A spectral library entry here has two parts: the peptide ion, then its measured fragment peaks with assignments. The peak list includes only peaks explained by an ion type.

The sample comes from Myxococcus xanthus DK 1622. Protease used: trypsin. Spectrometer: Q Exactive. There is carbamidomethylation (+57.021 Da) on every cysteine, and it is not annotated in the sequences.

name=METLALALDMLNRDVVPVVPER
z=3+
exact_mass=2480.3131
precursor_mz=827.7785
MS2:
175.119(100) y1
233.095(26) a2
261.090(30) b2
344.126(24) b3-H2O
348.707(10) y6^2+
362.142(11) b3
384.185(9) y3-NH3
401.217(11) y3
528.255(31) b5-H2O
696.402(61) y6
762.416(38) y13^2+
876.475(28) y15^2+
911.994(66) y16^2+
968.537(52) y17^2+
991.566(25) y9-H2O
1004.070(45) y18^2+
1111.124(24) y20^2+
1175.644(11) y21^2+
Estimated confidence: 0.99

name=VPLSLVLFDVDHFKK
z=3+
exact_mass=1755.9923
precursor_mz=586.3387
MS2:
129.102(100) y1-H2O
130.087(36) y1-NH3
147.113(52) y1
169.133(47) a2
197.128(55) b2
275.210(10) y2
280.168(31) y4^2+
296.197(27) int LSL-H2O
298.177(34) int PLS
300.191(48) int SLV
310.212(8) b3
314.207(9) int LSL
376.189(7) int LFD
411.260(34) int PLSL
413.277(13) int LSLV
422.277(12) y3
482.334(8) a5
510.331(48) b5
553.318(27) y14^3+
559.335(33) y4
574.810(25) y9^2+
623.415(13) int PLSLVL
624.345(31) y10^2+
674.365(11) y5
724.402(32) y12^2+
773.429(35) y6
780.941(12) y13^2+
888.453(55) y7
1035.526(76) y8
1148.608(62) y9
1247.689(22) y10
1447.799(8) y12
Estimated confidence: 0.99

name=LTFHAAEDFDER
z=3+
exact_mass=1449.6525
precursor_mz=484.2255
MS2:
102.055(13) Imm-E
110.072(100) Imm-H
112.087(7) Imm-R-NH3
120.081(78) Imm-F
158.093(11) y1-NH3
175.119(70) y1
187.144(28) a2
197.129(6) b2-H2O
215.139(14) b2
287.135(5) y2-NH3
304.161(79) y2
356.170(7) int FHA
368.175(5) int TFH-H2O
386.182(18) int TFH
419.188(17) y3
545.233(21) y9^2+
566.256(18) y4
570.302(5) b5
810.327(9) y6
881.369(20) y7
885.407(5) b8
952.399(25) y8
Estimated confidence: 0.99